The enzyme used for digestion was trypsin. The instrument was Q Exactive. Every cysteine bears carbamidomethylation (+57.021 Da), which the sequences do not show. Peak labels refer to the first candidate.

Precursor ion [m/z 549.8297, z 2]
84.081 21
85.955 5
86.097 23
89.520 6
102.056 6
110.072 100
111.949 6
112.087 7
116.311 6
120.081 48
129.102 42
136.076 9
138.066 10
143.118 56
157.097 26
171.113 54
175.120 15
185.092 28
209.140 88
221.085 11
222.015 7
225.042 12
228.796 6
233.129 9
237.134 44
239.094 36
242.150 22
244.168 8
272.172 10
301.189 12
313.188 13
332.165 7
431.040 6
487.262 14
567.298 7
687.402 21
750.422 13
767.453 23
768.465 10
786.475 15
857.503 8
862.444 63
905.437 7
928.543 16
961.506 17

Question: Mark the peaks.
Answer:
- y2, 244.168
- y3, 301.189
- y7, 687.402
- y8, 786.475
- y9, 857.503
- y10, 928.543
- b2, 171.113
- b3, 242.150
- b4, 313.188
- y1-H2O, 129.102
- y8-H2O, 768.465
- a2, 143.118
- K-NH3 immonium, 84.081
- L/I immonium, 86.097

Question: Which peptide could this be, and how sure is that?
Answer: AVAAVATTLGPK (confidence 0.99)

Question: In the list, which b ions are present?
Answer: b2, b3 and b4.

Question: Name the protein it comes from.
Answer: Chaperonin HSP60, mitochondrial (HSP60, P56281, Leishmania tarentolae), residues 30 to 41; the same sequence is also encoded elsewhere (other genes: 3).

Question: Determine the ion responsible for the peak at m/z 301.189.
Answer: The ion y3 gives the peak at m/z 301.189; it corresponds to the last 3 residues (GPK), charge 1+.

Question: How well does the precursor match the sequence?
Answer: Calc. m/z 549.8295, error +0.4 ppm.